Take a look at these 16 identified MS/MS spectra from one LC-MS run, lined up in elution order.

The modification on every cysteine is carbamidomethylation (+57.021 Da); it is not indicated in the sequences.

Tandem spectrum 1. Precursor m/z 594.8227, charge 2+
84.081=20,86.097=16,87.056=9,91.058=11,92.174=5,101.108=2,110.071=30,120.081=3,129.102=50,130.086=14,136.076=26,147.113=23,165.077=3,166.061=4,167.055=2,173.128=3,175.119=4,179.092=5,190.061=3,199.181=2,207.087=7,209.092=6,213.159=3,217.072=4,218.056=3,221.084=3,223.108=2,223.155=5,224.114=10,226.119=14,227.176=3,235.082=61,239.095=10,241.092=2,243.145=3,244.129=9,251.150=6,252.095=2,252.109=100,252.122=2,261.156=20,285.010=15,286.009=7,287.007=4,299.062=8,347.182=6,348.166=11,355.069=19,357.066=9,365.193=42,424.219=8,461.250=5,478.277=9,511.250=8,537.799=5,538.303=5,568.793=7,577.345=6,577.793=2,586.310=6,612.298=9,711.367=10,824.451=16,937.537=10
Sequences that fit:
#1 NHLIVTSYNK 0.99
Chemical formula: C53H85N15O16
Explained peaks: 84.081 imm. K-NH3, 86.097 imm. L/I, 87.056 a1, 101.108 imm. K, 110.071 imm. H, 129.102 y1-H2O, 130.086 y1-NH3, 136.076 imm. Y, 147.113 y1, 199.181 LI-CO internal, 213.159 IV internal, 223.155 HL-CO internal, 224.114 a2, 227.176 LI internal, 235.082 b2-NH3, 243.145 y2-H2O, 244.129 y2-NH3, 251.150 HL internal, 252.109 b2, 261.156 y2, 347.182 b3-H2O, 348.166 b3-NH3, 365.193 b3, 424.219 y3, 461.250 b4-NH3, 478.277 b4, 511.250 y4, 537.799 y9^2+, 538.303 y9^2+ M+1, 577.345 b5, 586.310 prec-NH3^2+, 612.298 y5, 711.367 y6, 824.451 y7, 937.537 y8

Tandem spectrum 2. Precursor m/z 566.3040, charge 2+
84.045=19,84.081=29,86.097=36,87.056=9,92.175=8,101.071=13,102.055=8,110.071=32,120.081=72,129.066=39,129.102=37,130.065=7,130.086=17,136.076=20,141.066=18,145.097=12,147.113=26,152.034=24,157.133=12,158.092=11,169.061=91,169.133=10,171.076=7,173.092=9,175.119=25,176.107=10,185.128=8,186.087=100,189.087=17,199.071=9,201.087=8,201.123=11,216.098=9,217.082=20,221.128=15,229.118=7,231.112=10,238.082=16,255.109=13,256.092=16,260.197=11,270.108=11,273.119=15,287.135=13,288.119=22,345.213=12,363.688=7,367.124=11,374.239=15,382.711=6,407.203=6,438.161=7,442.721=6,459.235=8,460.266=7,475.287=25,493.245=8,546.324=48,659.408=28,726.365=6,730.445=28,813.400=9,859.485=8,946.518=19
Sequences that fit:
#1 GQSEAIATNLK 0.99
Chemical formula: C47H82N14O18
Explained peaks: 84.045 imm. E-H2O, 84.081 imm. K-NH3, 86.097 imm. L/I, 87.056 imm. N, 101.071 imm. Q, 102.055 imm. E, 129.102 y1-H2O, 130.086 y1-NH3, 145.097 AT-CO internal, 147.113 y1, 157.133 AI-CO internal, 158.092 a2, 169.061 b2-NH3, 173.092 AT internal, 185.128 AI internal, 186.087 b2, 189.087 SE-CO internal, 199.071 SE-H2O internal, 201.087 EA internal, 216.098 QS internal, 217.082 SE internal, 255.109 b3-H2O, 256.092 b3-NH3, 260.197 y2, 270.108 SEA-H2O internal, 273.119 b3, 287.135 ATN internal, 288.119 SEA internal, 374.239 y3, 475.287 y4, 546.324 y5, 659.408 y6, 730.445 y7, 859.485 y8, 946.518 y9

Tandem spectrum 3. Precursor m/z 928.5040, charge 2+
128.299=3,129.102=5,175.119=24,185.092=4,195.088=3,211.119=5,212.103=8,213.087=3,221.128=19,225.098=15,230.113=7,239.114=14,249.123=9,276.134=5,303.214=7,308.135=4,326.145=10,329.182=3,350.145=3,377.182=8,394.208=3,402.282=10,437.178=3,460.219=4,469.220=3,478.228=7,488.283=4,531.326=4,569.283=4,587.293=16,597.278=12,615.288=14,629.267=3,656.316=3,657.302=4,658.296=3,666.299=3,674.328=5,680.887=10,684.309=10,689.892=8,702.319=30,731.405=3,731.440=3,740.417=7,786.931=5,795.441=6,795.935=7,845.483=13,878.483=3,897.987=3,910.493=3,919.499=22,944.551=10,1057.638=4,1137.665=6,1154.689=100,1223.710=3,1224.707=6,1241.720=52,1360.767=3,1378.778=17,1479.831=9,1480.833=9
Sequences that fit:
#1 TFQTHSPIVNSIEVKR 0.99
Chemical formula: C82H134N24O25
Explained peaks: 175.119 y1, 185.092 SP internal, 211.119 TH-CO internal, 212.103 QT-H2O internal, 221.128 a2, 225.098 HS internal, 230.113 QT internal, 239.114 TH internal, 249.123 b2, 276.134 FQ internal, 303.214 y2, 308.135 THS-H2O internal, 326.145 THS internal, 377.182 b3, 402.282 y3, 460.219 b4-H2O, 478.228 b4, 531.326 y4, 587.293 a5, 597.278 b5-H2O, 615.288 b5, 674.328 a6, 680.887 y12-H2O^2+, 684.309 b6-H2O, 689.892 y12^2+, 702.319 b6, 731.405 y13-H2O^2+, 731.440 y6, 740.417 y13^2+, 795.441 y14-H2O^2+, 795.935 y14-NH3^2+, 845.483 y7, 919.499 prec-H2O^2+, 944.551 y8, 1057.638 y9, 1137.665 y10-NH3, 1154.689 y10, 1223.710 y11-H2O, 1241.720 y11, 1360.767 y12-H2O, 1378.778 y12, 1479.831 y13, 1480.833 y13 M+1

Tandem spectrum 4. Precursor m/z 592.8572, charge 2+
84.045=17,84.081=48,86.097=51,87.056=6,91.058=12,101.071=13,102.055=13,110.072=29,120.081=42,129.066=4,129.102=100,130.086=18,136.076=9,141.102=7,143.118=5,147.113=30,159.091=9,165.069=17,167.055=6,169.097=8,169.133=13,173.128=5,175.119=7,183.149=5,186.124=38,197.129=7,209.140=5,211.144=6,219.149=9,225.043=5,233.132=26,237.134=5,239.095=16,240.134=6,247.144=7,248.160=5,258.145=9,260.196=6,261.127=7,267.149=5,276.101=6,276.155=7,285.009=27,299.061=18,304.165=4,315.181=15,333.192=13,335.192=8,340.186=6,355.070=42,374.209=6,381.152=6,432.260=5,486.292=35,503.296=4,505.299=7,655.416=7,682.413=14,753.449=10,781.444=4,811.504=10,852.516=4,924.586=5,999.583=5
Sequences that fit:
#1 GKFVAPVPIEK 0.99
Chemical formula: C57H93N13O14
Explained peaks: 84.045 imm. E-H2O, 84.081 imm. K-NH3, 86.097 imm. L/I, 102.055 imm. E, 120.081 imm. F, 129.102 y1-H2O, 130.086 y1-NH3, 147.113 y1, 169.097 b2-NH3, 186.124 b2, 258.145 y2-H2O, 276.155 y2, 315.181 b3-H2O, 333.192 b3, 340.186 PIE internal, 432.260 b4, 486.292 y4, 503.296 b5, 682.413 y6, 753.449 y7, 852.516 y8, 999.583 y9

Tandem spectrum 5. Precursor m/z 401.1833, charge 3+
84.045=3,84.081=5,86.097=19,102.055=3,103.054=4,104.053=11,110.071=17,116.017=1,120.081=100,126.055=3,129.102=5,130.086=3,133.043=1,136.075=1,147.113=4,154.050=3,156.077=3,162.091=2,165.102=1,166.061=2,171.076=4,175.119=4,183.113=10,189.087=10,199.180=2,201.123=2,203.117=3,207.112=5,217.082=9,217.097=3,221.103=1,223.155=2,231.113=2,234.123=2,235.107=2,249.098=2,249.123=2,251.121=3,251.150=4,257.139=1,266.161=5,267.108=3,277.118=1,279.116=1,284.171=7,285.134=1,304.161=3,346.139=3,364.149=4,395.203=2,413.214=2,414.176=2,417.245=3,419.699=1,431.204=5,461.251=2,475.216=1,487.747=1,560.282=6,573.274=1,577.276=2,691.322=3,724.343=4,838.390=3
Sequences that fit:
#1 FSEFMFEHK 0.99
Chemical formula: C57H76N12O15S
Explained peaks: 84.045 imm. E-H2O, 84.081 imm. K-NH3, 102.055 imm. E, 104.053 imm. M, 110.071 imm. H, 120.081 imm. F, 129.102 y1-H2O, 130.086 y1-NH3, 147.113 y1, 189.087 SE-CO internal, 207.112 y3^2+, 217.082 SE internal, 217.097 b2-H2O, 235.107 b2, 249.098 EH-H2O internal, 249.123 EF-CO internal, 251.121 FM-CO internal, 266.161 y2-H2O, 267.108 EH internal, 277.118 EF internal, 279.116 FM internal, 284.171 y2, 346.139 b3-H2O, 364.149 b3, 395.203 y3-H2O, 413.214 y3, 414.176 FEH internal, 419.699 y6^2+, 475.216 y7-H2O^2+, 560.282 y4, 691.322 y5, 838.390 y6

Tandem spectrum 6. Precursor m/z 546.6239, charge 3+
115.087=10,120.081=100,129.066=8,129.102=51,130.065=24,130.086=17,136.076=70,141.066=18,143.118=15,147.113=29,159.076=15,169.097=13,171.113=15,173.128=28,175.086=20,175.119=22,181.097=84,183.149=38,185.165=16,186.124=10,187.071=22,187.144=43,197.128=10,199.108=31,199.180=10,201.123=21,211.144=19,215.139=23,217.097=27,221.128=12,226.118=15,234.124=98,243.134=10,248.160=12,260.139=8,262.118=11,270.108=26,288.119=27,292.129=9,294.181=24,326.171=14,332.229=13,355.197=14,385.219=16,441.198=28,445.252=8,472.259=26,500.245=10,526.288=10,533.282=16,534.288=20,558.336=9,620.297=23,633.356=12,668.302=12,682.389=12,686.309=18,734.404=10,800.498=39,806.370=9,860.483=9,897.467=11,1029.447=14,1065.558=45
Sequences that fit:
#1 NFPTLPAYTVSDGKK 0.99
Chemical formula: C75H116N18O23
Explained peaks: 120.081 imm. F, 129.102 y1-H2O, 130.086 y1-NH3, 136.076 imm. Y, 147.113 y1, 234.124 a2, 262.118 b2, 332.229 y3, 533.282 y10^2+, 534.288 y5, 633.356 y6, 734.404 y7, 897.467 y8, 1065.558 y10

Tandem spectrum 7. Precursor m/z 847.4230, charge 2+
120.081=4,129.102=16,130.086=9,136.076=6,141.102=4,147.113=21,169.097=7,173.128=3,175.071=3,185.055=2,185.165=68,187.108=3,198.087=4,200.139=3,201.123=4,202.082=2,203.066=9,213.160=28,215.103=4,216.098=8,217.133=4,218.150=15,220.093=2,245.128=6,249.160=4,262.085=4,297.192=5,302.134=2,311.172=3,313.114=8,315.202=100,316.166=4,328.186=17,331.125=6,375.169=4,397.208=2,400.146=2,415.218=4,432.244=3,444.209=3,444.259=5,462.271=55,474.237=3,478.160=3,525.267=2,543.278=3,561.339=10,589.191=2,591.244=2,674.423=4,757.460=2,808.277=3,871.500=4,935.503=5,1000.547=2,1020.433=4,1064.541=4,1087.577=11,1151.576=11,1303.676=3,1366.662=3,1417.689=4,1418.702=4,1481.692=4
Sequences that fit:
#1 LVDSQSENM[+15.9949]IVFPAK 0.90
Chemical formula: C74H120N18O25S
Explained peaks: 120.081 imm. F, 129.102 y1-H2O, 130.086 y1-NH3, 141.102 PA-CO internal, 147.113 y1, 169.097 PA internal, 175.071 DS-CO internal, 185.055 DS-H2O internal, 185.165 a2, 187.108 VD-CO internal, 198.087 SQ-H2O internal, 200.139 y2-H2O, 201.123 y2-NH3, 203.066 DS internal, 213.160 b2, 215.103 VD internal, 216.098 SQ internal, 217.133 FP-CO internal, 218.150 y2, 245.128 FP internal, 262.085 NM[+15.9949] internal, 297.192 y3-H2O, 302.134 VDS internal, 313.114 DSQ-H2O internal, 315.202 y3, 316.166 FPA internal, 328.186 b3, 331.125 DSQ internal, 375.169 NM[+15.9949]I internal, 397.208 b4-H2O, 415.218 b4, 444.259 y4-H2O, 462.271 y4, 474.237 NM[+15.9949]IV internal, 478.160 SENM[+15.9949] internal, 525.267 b5-H2O, 543.278 b5, 561.339 y5, 674.423 y6, 757.460 y7-CH4SO, 871.500 y8-CH4SO, 935.503 y8, 1000.547 y9-CH4SO, 1020.433 b9, 1064.541 y9, 1087.577 y10-CH4SO, 1151.576 y10, 1366.662 y12, 1417.689 y13-CH4SO, 1418.702 y13-CH4SO M+1, 1481.692 y13

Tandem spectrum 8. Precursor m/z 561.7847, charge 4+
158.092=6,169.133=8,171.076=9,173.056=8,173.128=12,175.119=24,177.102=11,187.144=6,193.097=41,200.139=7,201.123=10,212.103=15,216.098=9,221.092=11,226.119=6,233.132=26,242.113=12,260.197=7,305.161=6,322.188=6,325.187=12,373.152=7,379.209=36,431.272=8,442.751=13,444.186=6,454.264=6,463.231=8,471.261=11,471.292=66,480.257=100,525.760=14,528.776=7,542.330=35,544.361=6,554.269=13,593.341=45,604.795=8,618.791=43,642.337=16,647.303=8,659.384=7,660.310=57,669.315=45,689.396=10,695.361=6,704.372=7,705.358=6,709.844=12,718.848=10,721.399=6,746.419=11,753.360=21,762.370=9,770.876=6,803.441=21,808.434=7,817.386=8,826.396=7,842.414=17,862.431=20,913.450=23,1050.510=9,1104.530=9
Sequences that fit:
#1 RLWADAEAHGETVSQITGFR 0.99
Chemical formula: C98H150N30O31
Explained peaks: 158.092 y1-NH3, 173.128 TV-CO internal, 175.119 y1, 201.123 TV internal, 216.098 SQ internal, 305.161 y2-NH3, 322.188 y2, 373.152 WAD internal, 379.209 y3, 444.186 WADA internal, 463.231 y4-NH3, 480.257 y4, 525.760 b9^2+, 554.269 b10^2+, 593.341 y5, 618.791 b11^2+, 642.337 b5, 660.310 b12-H2O^2+, 669.315 b12^2+, 695.361 b6-H2O, 704.372 y6-NH3, 709.844 b13-H2O^2+, 718.848 b13^2+, 721.399 y6, 753.360 b14-H2O^2+, 762.370 b14^2+, 808.434 y7, 817.386 b15-H2O^2+, 826.396 b15^2+, 842.414 b7, 913.450 b8, 1050.510 b9

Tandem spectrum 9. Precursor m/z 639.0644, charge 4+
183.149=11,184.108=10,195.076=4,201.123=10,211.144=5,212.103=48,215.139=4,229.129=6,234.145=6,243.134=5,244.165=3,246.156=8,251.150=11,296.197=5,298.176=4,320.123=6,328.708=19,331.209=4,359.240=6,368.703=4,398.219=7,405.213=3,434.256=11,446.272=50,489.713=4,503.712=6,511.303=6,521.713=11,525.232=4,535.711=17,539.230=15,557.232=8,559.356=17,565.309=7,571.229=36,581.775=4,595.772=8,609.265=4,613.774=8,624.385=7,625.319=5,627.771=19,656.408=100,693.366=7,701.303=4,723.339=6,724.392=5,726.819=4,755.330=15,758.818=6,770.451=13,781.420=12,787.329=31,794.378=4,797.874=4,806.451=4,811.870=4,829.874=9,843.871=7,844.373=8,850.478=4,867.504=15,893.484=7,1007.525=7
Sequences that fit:
#1 SAM[+15.9949]M[+15.9949]THNQHAIFDGLPNPLSIAR 0.99
Chemical formula: C109H173N33O34S2
Explained peaks: 183.149 LP-CO internal, 184.108 PN-CO internal, 201.123 LS internal, 211.144 LP internal, 212.103 PN internal, 229.129 y2-NH3, 246.156 y2, 298.176 PLS internal, 320.123 FDG internal, 328.708 y6^2+, 359.240 y3, 434.256 y8^2+, 446.272 y4, 535.711 b9^2+, 559.356 y5, 571.229 b10^2+, 627.771 b11^2+, 656.408 y6, 701.303 b12^2+, 758.818 b13^2+, 770.451 y7, 787.329 b14^2+, 843.871 b15^2+, 844.373 b15^2+ M+1, 850.478 y8-NH3, 867.504 y8

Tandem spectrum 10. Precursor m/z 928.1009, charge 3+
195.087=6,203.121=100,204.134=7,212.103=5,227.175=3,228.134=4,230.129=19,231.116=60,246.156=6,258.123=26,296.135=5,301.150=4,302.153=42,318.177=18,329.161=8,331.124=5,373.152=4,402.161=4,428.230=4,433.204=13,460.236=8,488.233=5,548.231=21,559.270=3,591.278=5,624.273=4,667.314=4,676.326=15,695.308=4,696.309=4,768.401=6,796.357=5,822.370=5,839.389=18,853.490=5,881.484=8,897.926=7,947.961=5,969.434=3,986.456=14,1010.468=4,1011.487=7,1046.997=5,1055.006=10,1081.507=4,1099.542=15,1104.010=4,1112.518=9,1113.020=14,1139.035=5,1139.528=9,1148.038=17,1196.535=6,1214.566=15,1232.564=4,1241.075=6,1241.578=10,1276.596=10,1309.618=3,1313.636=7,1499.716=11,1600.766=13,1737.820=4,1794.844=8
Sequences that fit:
#1 MVAWADSGAVGHTWVDLFYKDDNGK 0.99
Chemical formula: C126H180N32O38S
Explained peaks: 195.087 GH internal, 203.121 a2, 204.134 y2, 228.134 GAV internal, 230.129 AW-CO internal, 231.116 b2, 258.123 AW internal, 296.135 GHT internal, 301.150 y3-NH3, 302.153 b3, 318.177 y3, 329.161 AWA internal, 331.124 ADSG internal, 373.152 WAD internal, 428.230 VAWA internal, 433.204 y4, 460.236 a4, 488.233 b4, 548.231 y5, 559.270 b5, 676.326 y6, 822.370 y7-NH3, 839.389 y7, 897.926 y15^2+, 969.434 y8-NH3, 986.456 y8, 1011.487 y18^2+, 1055.006 y19^2+, 1099.542 y9, 1104.010 y20-NH3^2+, 1112.518 y20^2+, 1113.020 y20^2+ M+1, 1139.035 y21-H2O^2+, 1139.528 y21-NH3^2+, 1148.038 y21^2+, 1214.566 y10, 1232.564 y22-NH3^2+, 1241.075 y22^2+, 1241.578 y22^2+ M+1, 1276.596 y23^2+, 1313.636 y11, 1499.716 y12, 1600.766 y13, 1737.820 y14, 1794.844 y15

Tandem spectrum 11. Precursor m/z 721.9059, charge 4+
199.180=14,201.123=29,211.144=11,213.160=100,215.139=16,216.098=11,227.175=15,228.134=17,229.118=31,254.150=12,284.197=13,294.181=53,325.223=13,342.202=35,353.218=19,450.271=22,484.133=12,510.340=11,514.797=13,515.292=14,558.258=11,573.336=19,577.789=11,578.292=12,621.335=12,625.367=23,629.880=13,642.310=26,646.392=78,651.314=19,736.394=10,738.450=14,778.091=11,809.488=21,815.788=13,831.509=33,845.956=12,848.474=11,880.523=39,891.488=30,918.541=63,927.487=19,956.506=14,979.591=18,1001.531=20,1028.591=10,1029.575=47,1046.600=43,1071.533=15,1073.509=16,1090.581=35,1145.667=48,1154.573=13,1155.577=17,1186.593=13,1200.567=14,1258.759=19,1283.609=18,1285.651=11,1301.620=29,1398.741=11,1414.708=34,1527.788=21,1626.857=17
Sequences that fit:
#1 IVEVLTRLEDDETLLVQSGKPVGVFK 0.90
Chemical formula: C130H218N32O41
Explained peaks: 199.180 LL-CO internal, 201.123 VE-CO internal, 213.160 b2, 215.139 LT internal, 216.098 QS internal, 227.175 LL internal, 228.134 VQ internal, 229.118 VE internal, 254.150 PVG internal, 294.181 y2, 325.223 KPV internal, 342.202 b3, 353.218 PVGV internal, 450.271 y4, 514.797 y10-H2O^2+, 515.292 y10-NH3^2+, 573.336 y11^2+, 629.880 y12^2+, 646.392 y6, 831.509 y8, 848.474 y23^3+, 891.488 y24^3+, 918.541 y9, 1028.591 y10-H2O, 1029.575 y10-NH3, 1046.600 y10, 1145.667 y11, 1258.759 y12, 1626.857 b14

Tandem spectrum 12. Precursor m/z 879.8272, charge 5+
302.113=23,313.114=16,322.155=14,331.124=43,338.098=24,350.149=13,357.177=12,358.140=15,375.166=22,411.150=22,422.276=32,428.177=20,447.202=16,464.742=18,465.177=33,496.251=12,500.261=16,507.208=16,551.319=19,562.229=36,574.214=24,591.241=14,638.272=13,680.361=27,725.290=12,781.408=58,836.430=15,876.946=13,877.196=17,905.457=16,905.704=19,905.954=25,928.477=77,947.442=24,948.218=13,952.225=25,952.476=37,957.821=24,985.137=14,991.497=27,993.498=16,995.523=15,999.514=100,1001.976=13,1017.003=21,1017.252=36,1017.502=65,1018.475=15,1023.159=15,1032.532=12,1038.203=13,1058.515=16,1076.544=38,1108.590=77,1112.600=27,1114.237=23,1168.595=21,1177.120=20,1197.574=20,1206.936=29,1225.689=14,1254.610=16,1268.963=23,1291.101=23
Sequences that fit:
#1 TDNPYWDYLDQICTEKHPGSRPPNVADIIAFTEEFKK 0.99
Chemical formula: C198H292N50O62S
Explained peaks: 302.113 WD internal, 313.114 b3-H2O, 322.155 YW-CO internal, 331.124 b3, 350.149 YW internal, 357.177 LDQ internal, 375.166 NPY internal, 411.150 b4-NH3, 422.276 y3, 428.177 b4, 447.202 PYW internal, 464.742 y7^2+, 465.177 YWD internal, 496.251 TEKH internal, 500.261 y8^2+, 507.208 DYLD internal, 551.319 y4, 562.229 PYWD internal, 574.214 b5-NH3, 591.241 b5, 680.361 y5, 725.290 PYWDY internal, 781.408 y6, 928.477 y7, 957.821 y25^3+, 995.523 y26^3+, 999.514 y8, 1038.203 y27^3+, 1076.544 y28^3+, 1108.590 y20^2+, 1112.600 y9, 1114.237 y29^3+, 1168.595 y30^3+, 1177.120 y21^2+, 1206.936 y31^3+, 1225.689 y10, 1268.963 y32^3+

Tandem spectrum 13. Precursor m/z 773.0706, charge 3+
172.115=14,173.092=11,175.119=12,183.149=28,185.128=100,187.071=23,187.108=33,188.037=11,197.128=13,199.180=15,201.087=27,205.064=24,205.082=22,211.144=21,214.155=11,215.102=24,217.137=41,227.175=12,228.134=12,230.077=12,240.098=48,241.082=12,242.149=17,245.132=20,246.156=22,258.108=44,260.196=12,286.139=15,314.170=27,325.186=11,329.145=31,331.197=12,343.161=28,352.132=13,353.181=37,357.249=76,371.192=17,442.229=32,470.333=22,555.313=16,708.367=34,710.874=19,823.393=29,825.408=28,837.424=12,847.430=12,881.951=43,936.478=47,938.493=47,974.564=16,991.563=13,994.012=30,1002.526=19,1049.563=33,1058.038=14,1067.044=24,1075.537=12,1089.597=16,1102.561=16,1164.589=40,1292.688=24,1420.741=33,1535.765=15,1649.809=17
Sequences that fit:
#1 LAEQLLNDGAKDILDRLYADA 0.99
Chemical formula: C101H165N27O35
Explained peaks: 173.092 AE-CO internal, 185.128 b2, 187.071 y2-H2O, 199.180 LL-CO internal, 201.087 AE internal, 205.082 y2, 214.155 QL-CO internal, 227.175 LL internal, 228.134 LN internal, 230.077 ND internal, 242.149 QL internal, 258.108 y3-H2O, 314.170 b3, 329.145 AEQ internal, 343.161 LND internal, 353.181 EQL-H2O internal, 371.192 EQL internal, 442.229 b4, 555.313 b5, 708.367 y6, 710.874 y13^2+, 823.393 y7, 825.408 y15^2+, 881.951 y16^2+, 936.478 y8, 938.493 y17^2+, 994.012 y18-NH3^2+, 1002.526 y18^2+, 1049.563 y9, 1058.038 y19-H2O^2+, 1067.044 y19^2+, 1102.561 y20^2+, 1164.589 y10, 1292.688 y11, 1420.741 y13, 1535.765 y14, 1649.809 y15

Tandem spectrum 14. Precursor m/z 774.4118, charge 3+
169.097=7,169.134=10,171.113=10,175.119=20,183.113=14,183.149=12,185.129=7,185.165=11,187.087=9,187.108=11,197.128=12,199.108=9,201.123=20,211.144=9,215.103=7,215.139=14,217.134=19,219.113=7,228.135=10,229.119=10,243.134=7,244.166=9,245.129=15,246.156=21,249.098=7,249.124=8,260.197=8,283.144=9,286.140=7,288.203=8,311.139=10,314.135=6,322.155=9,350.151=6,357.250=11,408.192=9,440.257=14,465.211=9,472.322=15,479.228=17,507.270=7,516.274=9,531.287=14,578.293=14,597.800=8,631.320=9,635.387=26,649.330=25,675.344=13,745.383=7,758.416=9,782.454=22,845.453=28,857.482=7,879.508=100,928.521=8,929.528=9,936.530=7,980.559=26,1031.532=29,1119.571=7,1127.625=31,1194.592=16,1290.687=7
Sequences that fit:
#1 TPEHIAPVWYFTPFYAILR 0.99
Chemical formula: C116H161N25O26
Explained peaks: 169.097 AP internal, 169.134 PV-CO internal, 171.113 a2, 175.119 y1, 185.129 IA internal, 197.128 PV internal, 199.108 b2, 217.134 PF-CO internal, 245.129 PF internal, 249.124 FT internal, 283.144 YF-CO internal, 288.203 y2, 311.139 YF internal, 322.155 WY-CO internal, 350.151 WY internal, 408.192 PFY internal, 440.257 y7^2+, 465.211 b4, 472.322 y4, 479.228 PFYA internal, 516.274 b9^2+, 578.293 b5, 597.800 b10^2+, 631.320 b6-H2O, 635.387 y5, 649.330 b6, 782.454 y6, 845.453 b8, 879.508 y7, 980.559 y8, 1031.532 b9, 1127.625 y9, 1194.592 b10, 1290.687 y10

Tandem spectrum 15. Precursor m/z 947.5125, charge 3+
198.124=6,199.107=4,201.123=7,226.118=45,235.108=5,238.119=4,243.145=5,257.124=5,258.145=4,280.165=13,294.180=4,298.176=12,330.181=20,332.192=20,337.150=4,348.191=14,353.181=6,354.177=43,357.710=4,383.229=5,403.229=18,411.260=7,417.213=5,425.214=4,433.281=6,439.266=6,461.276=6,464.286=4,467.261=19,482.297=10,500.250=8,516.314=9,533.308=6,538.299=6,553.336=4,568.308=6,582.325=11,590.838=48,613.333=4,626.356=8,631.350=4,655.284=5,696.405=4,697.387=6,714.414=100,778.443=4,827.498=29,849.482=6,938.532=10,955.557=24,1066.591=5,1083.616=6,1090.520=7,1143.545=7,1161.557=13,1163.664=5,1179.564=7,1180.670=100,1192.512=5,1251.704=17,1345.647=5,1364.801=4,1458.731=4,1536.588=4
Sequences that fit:
#1 LSFLSTWEGSAPSLLAPQQLPTLAGQK 0.99
Chemical formula: C130H206N32O39
Explained peaks: 198.124 PQ-CO internal, 199.107 PT internal, 201.123 b2, 226.118 PQ internal, 235.108 SF internal, 257.124 QQ internal, 258.145 y2-NH3, 280.165 PSL-H2O internal, 298.176 PSL internal, 330.181 b3-H2O, 332.192 y3, 348.191 b3, 354.177 PQQ internal, 357.710 y7^2+, 383.229 PTLA internal, 403.229 y4, 411.260 PSLL internal, 425.214 APQQ internal, 433.281 a4, 461.276 b4, 467.261 PQQL internal, 482.297 PSLLA internal, 516.314 y5, 533.308 y10-H2O^2+, 568.308 PTLAGQ internal, 582.325 y11-NH3^2+, 590.838 y11^2+, 626.356 y12^2+, 631.350 b6-H2O, 696.405 y7-H2O, 697.387 y7-NH3, 714.414 y7, 827.498 y8, 938.532 y9-NH3, 955.557 y9, 1066.591 y10-NH3, 1083.616 y10, 1090.520 b10-H2O, 1161.557 b11-H2O, 1179.564 b11, 1180.670 y11, 1251.704 y12, 1345.647 b13-H2O, 1458.731 b14-H2O

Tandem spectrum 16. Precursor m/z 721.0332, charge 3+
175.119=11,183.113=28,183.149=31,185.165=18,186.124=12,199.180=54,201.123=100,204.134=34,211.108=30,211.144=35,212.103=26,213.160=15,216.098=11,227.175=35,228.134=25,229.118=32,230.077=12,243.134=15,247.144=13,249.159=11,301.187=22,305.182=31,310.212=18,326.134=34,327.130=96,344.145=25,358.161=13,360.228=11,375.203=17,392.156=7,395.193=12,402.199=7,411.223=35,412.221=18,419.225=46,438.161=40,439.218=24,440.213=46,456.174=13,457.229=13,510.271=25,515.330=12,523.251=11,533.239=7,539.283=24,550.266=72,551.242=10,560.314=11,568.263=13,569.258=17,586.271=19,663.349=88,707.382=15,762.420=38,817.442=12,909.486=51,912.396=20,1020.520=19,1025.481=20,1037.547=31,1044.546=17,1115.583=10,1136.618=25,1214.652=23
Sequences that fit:
#1 EVDIEPNDIVQFVIMNTGK 0.99
Chemical formula: C95H153N23O32S
Explained peaks: 185.165 IV-CO internal, 186.124 y2-H2O, 201.123 a2, 204.134 y2, 211.108 b2-H2O, 212.103 PN internal, 213.160 IV internal, 216.098 NT internal, 228.134 VQ internal, 229.118 b2, 230.077 ND internal, 243.134 IE internal, 247.144 FV internal, 305.182 y3, 326.134 b3-H2O, 327.130 PND internal, 344.145 b3, 358.161 DIE internal, 360.228 FVI internal, 375.203 VQF internal, 402.199 y4-NH3, 419.225 y4, 439.218 b4-H2O, 440.213 PNDI internal, 456.174 EPND internal, 457.229 b4, 510.271 y9-H2O^2+, 533.239 y5-NH3, 539.283 PNDIV internal, 550.266 y5, 568.263 b5-H2O, 586.271 b5, 663.349 y6, 762.420 y7, 909.486 y8, 912.396 b8, 1020.520 y9-NH3, 1025.481 b9, 1037.547 y9, 1136.618 y10

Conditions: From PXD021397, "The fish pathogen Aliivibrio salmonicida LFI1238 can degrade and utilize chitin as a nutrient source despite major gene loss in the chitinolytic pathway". The sample derives from Aliivibrio salmonicida LFI1238. Conditions of this sample: strain: LFI1238; medium: minimal medium with 1% beta-chitin as sole carbon source; time: mid-exponential phase. enzyme=trypsin. Peptides were fragmented with HCD and the spectra were recorded on Q Exactive.